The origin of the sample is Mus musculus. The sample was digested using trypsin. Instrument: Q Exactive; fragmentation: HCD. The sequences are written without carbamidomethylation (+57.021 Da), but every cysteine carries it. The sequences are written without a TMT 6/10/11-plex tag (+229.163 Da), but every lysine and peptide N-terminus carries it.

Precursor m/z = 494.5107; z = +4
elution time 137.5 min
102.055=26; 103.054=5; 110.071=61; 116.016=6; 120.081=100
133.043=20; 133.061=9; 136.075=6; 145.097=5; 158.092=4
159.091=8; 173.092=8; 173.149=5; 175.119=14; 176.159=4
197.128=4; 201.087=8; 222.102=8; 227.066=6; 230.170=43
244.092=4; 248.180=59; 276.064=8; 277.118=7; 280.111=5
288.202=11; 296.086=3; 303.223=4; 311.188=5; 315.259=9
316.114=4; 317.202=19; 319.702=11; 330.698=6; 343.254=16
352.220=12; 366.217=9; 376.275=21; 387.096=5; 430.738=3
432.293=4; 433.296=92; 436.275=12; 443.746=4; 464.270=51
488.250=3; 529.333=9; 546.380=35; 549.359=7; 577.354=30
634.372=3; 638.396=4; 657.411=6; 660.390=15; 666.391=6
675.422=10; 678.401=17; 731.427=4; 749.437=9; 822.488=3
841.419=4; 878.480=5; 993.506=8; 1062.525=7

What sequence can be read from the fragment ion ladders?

Since the precursor at m/z 494.5107 has charge 4+, its neutral mass is 1974.014 Da.

y ladder, read from the C-terminal end, beginning with water plus a proton (19.018):
y1 376.275: +357.257 = K(+229.16)
y2 433.296: +57.021 = G
y3 546.380: +113.084 = L/I
y4 675.422: +129.042 = E
y5 822.488: +147.066 = F
Delta (MH+ - last y): 1152.53 = a gap, not read here

Take a proton (1.007) as the start and read the b series from the N-terminus:
b1 317.202: +316.195 = S with the terminal +229.16
b2 464.270: +147.068 = F
b3 577.354: +113.084 = L/I
b4 678.401: +101.047 = T
b5 749.437: +71.036 = A
b6 878.480: +129.043 = E
b7 993.506: +115.026 = D

Across the two ladders, b 993.506 to the complement of y 822.488: 160.03 = C(+57.02)

Match: SFLTAEDCFELGK, calculated mass 1974.017 Da. The mass differences alone cannot distinguish L from I.

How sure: very strong
What each peak is: 120.081 imm(F); 433.296 y2; 464.270 b2; 230.170 whole tag; 546.380 y3; 577.354 b3; 102.055 imm(E); 376.275 y1; 133.043 imm(C(cam)); 317.202 b1; 678.401 b4; 660.390 b4-H2O; 436.275 a2; 675.422 y4; 749.437 b5; 173.092 int TA; 993.506 b7; 201.087 int AE; 276.064 int DC; 549.359 a3; 277.118 int FE; 657.411 y4-H2O; 878.480 b6; 145.097 int TA-CO; 316.114 int AED; 731.427 b5-H2O; 822.488 y5